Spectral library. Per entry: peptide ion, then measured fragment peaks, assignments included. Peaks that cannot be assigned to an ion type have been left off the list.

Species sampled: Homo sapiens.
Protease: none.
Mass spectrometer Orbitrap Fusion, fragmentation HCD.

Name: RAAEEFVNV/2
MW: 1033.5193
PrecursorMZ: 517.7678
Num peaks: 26
84.044 6 immonium E-H2O
87.055 15 immonium N
102.055 5 immonium E
118.086 17 y1
120.081 44 immonium F
143.081 13 internal-AA
214.119 9 y2-H2O
215.103 24 y2-NH3
232.129 51 y2
331.198 4 y3
352.672 4 b6 2+
402.206 16 b7 2+
411.198 4 b4-NH3
428.225 14 b4
459.228 12 b8 2+
508.762 13 precursor-H2O 2+
509.257 17 precursor-NH3 2+
529.272 18 a5
540.241 8 b5-NH3
557.268 63 b5
676.340 28 a6
686.326 4 b6-H2O
704.335 83 b6
775.408 39 a7
803.403 100 b7
917.444 30 b8
Probability correct: 99%

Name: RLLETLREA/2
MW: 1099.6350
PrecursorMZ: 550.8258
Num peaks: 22
84.044 19 immonium E-H2O
86.096 100 immonium L/I
102.055 21 immonium E
112.087 20 immonium R-NH3
201.088 10 y2-H2O
253.166 12 b2-NH3
358.172 9 y3-NH3
383.277 8 b3
441.780 13 b7 2+
495.293 7 b4-NH3
512.320 18 b4
542.313 33 precursor-NH3 2+
589.332 12 y5
595.358 7 b5-H2O
596.346 7 b5-NH3
613.369 20 b5
698.455 9 a6
718.373 9 y6
726.454 11 b6
831.457 15 y7
865.521 7 b7-NH3
944.541 15 y8
Probability correct: 99%

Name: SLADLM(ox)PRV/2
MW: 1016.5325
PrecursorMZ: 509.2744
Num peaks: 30
86.096 24 immonium L/I
173.129 100 a2
187.072 1 internal-AD
201.124 42 b2
254.162 2 internal-PR
257.161 3 y2-NH3
272.161 7 b3
300.156 3 internal-LAD
316.184 1 y5 2+
354.214 9 y3-NH3
369.177 1 b4-H2O
371.240 23 y3
387.188 5 b4
409.216 10 y7 2+
447.191 1 internal-ADLM(ox)
450.735 2 b8 2+
454.277 4 y4-CH4SO
465.758 2 y8 2+
482.263 2 b5-H2O
500.271 6 b5
518.276 14 y4
567.362 18 y5-CH4SO
629.298 2 b6-H2O
631.360 18 y5
647.308 7 b6
682.388 12 y6-CH4SO
746.386 26 y6
753.425 33 y7-CH4SO
799.412 1 y7-H2O
817.423 80 y7
Probability correct: 99%